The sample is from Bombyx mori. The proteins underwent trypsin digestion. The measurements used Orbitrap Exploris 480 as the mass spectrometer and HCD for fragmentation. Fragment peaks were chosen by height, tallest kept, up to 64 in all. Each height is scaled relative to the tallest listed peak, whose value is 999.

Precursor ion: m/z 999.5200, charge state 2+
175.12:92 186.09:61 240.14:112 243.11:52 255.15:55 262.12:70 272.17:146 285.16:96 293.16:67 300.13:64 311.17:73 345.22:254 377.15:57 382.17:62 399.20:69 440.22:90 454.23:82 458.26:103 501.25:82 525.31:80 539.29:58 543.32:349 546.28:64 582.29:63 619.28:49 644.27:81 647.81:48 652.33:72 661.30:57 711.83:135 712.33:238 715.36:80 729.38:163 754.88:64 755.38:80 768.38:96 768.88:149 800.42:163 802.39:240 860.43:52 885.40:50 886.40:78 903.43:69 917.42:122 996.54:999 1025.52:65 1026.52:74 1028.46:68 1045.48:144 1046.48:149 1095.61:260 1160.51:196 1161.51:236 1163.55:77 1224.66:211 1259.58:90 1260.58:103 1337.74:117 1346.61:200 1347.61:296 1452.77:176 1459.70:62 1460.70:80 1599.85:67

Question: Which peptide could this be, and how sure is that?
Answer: VGQNFDLEVPVAGEPTPTK (99%)

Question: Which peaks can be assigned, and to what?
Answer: {"996.54": "y10", "543.32": "y5", "1095.61": "y11", "345.22": "y3", "1224.66": "y12", "1452.77": "y14", "800.42": "y8", "729.38": "y7", "1337.74": "y13", "285.16": "b3", "454.23": "int. PVAGE", "644.27": "b6-NH3", "525.31": "y5-H2O", "886.40": "b8-NH3", "262.12": "int. NF", "399.20": "b4", "903.43": "b8", "1599.85": "y15", "300.13": "int. GQN", "382.17": "b4-NH3", "186.09": "int. GQ", "377.15": "int. NFD", "661.30": "b6", "243.11": "int. QN"}

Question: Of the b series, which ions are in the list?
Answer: b3, b4, b6 and b8.